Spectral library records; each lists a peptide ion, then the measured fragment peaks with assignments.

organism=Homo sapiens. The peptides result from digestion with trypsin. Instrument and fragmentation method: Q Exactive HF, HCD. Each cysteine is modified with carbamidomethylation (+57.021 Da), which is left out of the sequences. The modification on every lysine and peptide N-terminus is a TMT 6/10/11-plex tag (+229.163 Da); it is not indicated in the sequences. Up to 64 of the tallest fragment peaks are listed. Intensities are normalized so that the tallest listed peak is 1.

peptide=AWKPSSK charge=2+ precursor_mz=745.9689
110.0716,0.117
124.9127,0.021
155.0816,0.029
155.1259,0.044
156.1231,0.029
157.1329,0.019
158.1297,0.020
158.1361,0.020
159.1331,0.024
173.1497,0.054
175.1191,0.046
176.1597,0.020
186.1530,0.045
188.1597,0.079
208.2493,0.128
208.2554,0.057
229.1667,0.034
230.1703,1.000 [cleaved tag]
230.1763,0.059
240.0979,0.028
248.1808,0.051
248.1872,0.027
273.2122,0.073 [a1]
301.2073,0.278 [b1]
301.2164,0.023
313.2433,0.027
376.2759,0.104 [y1]
386.2604,0.069
459.2918,0.057 [a2]
463.3076,0.070 [y2]
473.3288,0.058
486.3022,0.020
487.2862,0.133 [b2]
502.8299,0.040 [y5²⁺]
504.3137,0.057
527.3026,0.019
544.3441,0.054
550.3396,0.031 [y3]
567.3400,0.033
595.8690,0.052 [y6²⁺]
615.3829,0.023
646.3889,0.023
647.3925,0.607 [y4]
666.9042,0.019
668.9099,0.027
686.4185,0.050
689.4285,0.042
816.5493,0.145 [a3]
844.5444,0.281 [b3]
846.5226,0.026
850.5353,0.027
1004.6507,0.081 [y5]
1028.6301,0.028 [b5]
1033.6099,0.021
1036.6136,0.035
1133.6741,0.032
1190.7294,0.040 [y6]
1261.7661,0.063
1315.7892,0.019
1332.8055,0.127
1333.8053,0.208
1335.8134,0.166
1336.8121,0.176
1539.1484,0.019
Certainty: 0.99

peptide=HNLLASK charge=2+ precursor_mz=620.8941
110.0717,0.160 [immonium H]
155.1261,0.024
156.1233,0.016
158.1362,0.018
159.1333,0.027
173.1497,0.101
175.1192,0.023
175.1564,0.046
176.1598,0.102
176.1663,0.017
180.0770,0.019
181.1087,0.015
186.1531,0.056
188.1598,0.091
188.1660,0.020
191.0929,0.016
200.1395,0.029 [int. NL-CO]
208.4075,0.065
208.4136,0.029
228.1345,0.033 [int. NL]
229.1670,0.035
230.1704,1.000 [cleaved tag]
230.1765,0.087
248.1809,0.068
248.1874,0.019
252.1090,0.036
339.2342,0.159 [a1]
341.2184,0.020 [int. NLL]
347.1831,0.018
365.1930,0.019
367.2292,0.265 [b1]
376.2759,0.187 [y1]
384.2562,0.019
453.2772,0.072 [a2]
463.3077,0.236 [y2]
478.2773,0.019
481.2722,0.323 [b2]
516.3348,0.021 [y3-H2O]
534.3452,0.286 [y3]
537.3342,0.019
544.3289,0.016
566.3613,0.117 [a3]
594.3564,0.224 [b3]
612.3802,0.022 [precursor-NH3²⁺]
647.4291,0.215 [y4]
657.4134,0.015
679.4455,0.056 [a4]
707.4402,0.188 [b4]
760.5134,0.133 [y5]
770.4966,0.017
778.4769,0.100 [b5]
847.4991,0.015 [b6-H2O]
857.5305,0.023 [y6-NH3]
865.5089,0.025 [b6]
874.5560,0.174 [y6]
883.5193,0.030
885.5249,0.017
1011.6148,0.061
1065.6285,0.028
1068.6387,0.029
1082.6475,0.079
1083.6512,0.155
1085.6609,0.087
1086.6602,0.118
Certainty: 0.99

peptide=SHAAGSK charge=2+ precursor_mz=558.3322
110.0716,0.189 [immonium H]
155.1261,0.036
156.1233,0.044
158.1299,0.030
158.1360,0.058
159.1332,0.063
173.1497,0.064
175.1191,0.118
175.1564,0.076
176.1597,0.110
181.1085,0.032
186.1532,0.046
188.1597,0.117
208.5665,0.065
208.5726,0.028
209.1034,0.060
225.0983,0.028
229.1669,0.038
230.1703,1.000 [cleaved tag]
247.1969,0.033
289.2073,0.129 [a1]
299.1917,0.032
317.2023,0.265 [b1]
333.2158,0.039
361.2116,0.043
376.2758,0.179 [y1]
426.2663,0.135 [a2]
436.2508,0.065 [b2-H2O]
448.2428,0.052
454.2613,0.217 [b2]
463.3080,0.068 [y2]
471.7838,0.029
472.3449,0.028
480.7894,0.099
497.3040,0.073 [a3]
520.3297,0.221 [y3]
525.2985,0.233 [b3]
528.8237,0.063
549.3265,0.041 [precursor-H2O²⁺]
550.3265,0.179
568.3408,0.029 [a4]
585.3016,0.057
591.3666,0.330 [y4]
596.3354,0.113 [b4]
602.3294,0.051
653.3569,0.055 [b5]
662.4035,0.250 [y5]
740.3890,0.046 [b6]
756.4692,0.040
758.3984,0.041
785.4345,0.035
799.4619,0.093 [y6]
803.4430,0.037
805.4554,0.030
886.4950,0.078
898.5125,0.031
899.5124,0.058
901.5239,0.033
940.5162,0.043
941.5183,0.130
944.5281,0.082
957.5325,0.160
958.5350,0.356
961.5526,0.196
Certainty: 0.99

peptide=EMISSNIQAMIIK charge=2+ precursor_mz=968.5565
110.0717,0.400
115.0868,0.050
120.0811,0.183
136.0759,0.107
138.0551,0.093
155.0815,0.077
159.0918,0.045
173.1498,0.084
175.1190,0.069
176.1598,0.088
176.1663,0.043
183.1495,0.057
185.1273,0.041
186.1530,0.067
188.1597,0.106
188.1660,0.041
200.1032,0.039 [int. QA]
208.4130,0.121
208.4190,0.209
230.1703,1.000 [cleaved tag]
230.1767,0.323
232.1408,0.046
235.1187,0.056
287.1916,0.048
304.3705,0.044
313.2437,0.039
315.2591,0.042
331.1434,0.041 [int. QAM]
331.2176,0.199 [a1]
343.2540,0.071
344.2133,0.043
359.2126,0.514 [b1]
376.2758,0.506 [y1]
458.2830,0.046 [y6-NH3²⁺]
459.2402,0.052
462.2588,0.116 [a2]
480.3175,0.037
489.3601,0.210 [y2]
490.2536,0.412 [b2]
499.3444,0.038
507.2819,0.053
563.3396,0.120
575.3433,0.087 [a3]
602.4445,0.097 [y3]
603.3386,0.281 [b3]
659.3990,0.039
662.4077,0.115
690.3698,0.146 [b4]
733.4855,0.090 [y4]
759.3907,0.074 [b5-H2O]
777.4009,0.106 [b5]
793.4470,0.087
804.5220,0.099 [y5]
863.4501,0.068 [a6]
873.4350,0.081 [b6-H2O]
891.4445,0.379 [b6]
932.5791,0.039 [y6]
976.5338,0.053 [a7]
1004.5279,0.109 [b7]
1132.5852,0.112 [b8]
1203.6278,0.060 [b9]
1204.6267,0.063 [b9 13C]
1334.6643,0.048 [b10]
1335.6669,0.075 [b10 13C]
Certainty: 0.99

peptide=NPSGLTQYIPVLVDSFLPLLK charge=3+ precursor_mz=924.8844
119.0494,0.028
120.0810,0.079 [immonium F]
136.0757,0.384 [immonium Y]
141.0546,0.028
155.0703,0.044
169.1336,0.298 [int. PV-CO]
173.1496,0.021
183.1493,0.088 [int. IP-CO]
185.1649,0.056 [int. VL-CO]
197.1285,0.439 [int. PV]
203.0663,0.022 [int. DS]
211.1441,0.101 [int. IP]
212.1030,0.036 [int. TQ-H2O]
213.1598,0.047 [int. VL]
230.1136,0.091 [int. TQ]
230.1703,0.227 [cleaved tag]
254.1499,0.034
284.1241,0.022
284.1582,0.023
310.2124,0.279 [int. IPV]
316.2182,0.031 [a1]
324.2281,0.028 [int. LPL]
328.1866,0.030 [int. LVD]
332.1240,0.048 [int. DSF-H2O]
344.2130,0.221 [b1]
349.7053,0.040
350.1346,0.029 [int. DSF]
376.2755,0.378 [y1]
381.2861,0.039
391.2238,0.167
399.7378,0.027
400.2290,0.091
409.2810,0.049 [int. PVLV]
455.2531,0.087
463.2184,0.021 [int. DSFL]
464.2586,0.032
489.3598,0.299 [y2]
524.3080,0.066 [int. PVLVD]
528.2980,0.093 [b3]
545.7904,0.136
585.3196,0.266 [b4]
593.3294,0.026
602.4441,0.092 [y3]
670.4086,0.074 [a5]
698.4034,0.326 [b5]
698.4936,0.034
699.4964,1.000 [y4]
747.3666,0.025
755.4243,0.020
781.4407,0.078 [b6-H2O]
799.4509,0.163 [b6]
812.5807,0.156 [y5]
816.4777,0.047
899.5153,0.062 [a7]
909.4993,0.088 [b7-H2O]
927.5096,0.525 [b7]
959.6494,0.031 [y6]
1046.5895,0.021
1046.6809,0.044 [y7]
1062.5786,0.105 [a8]
1090.5732,0.419 [b8]
1161.7089,0.035 [y8]
1175.6628,0.039 [a9]
1203.6577,0.228 [b9]
Certainty: 0.99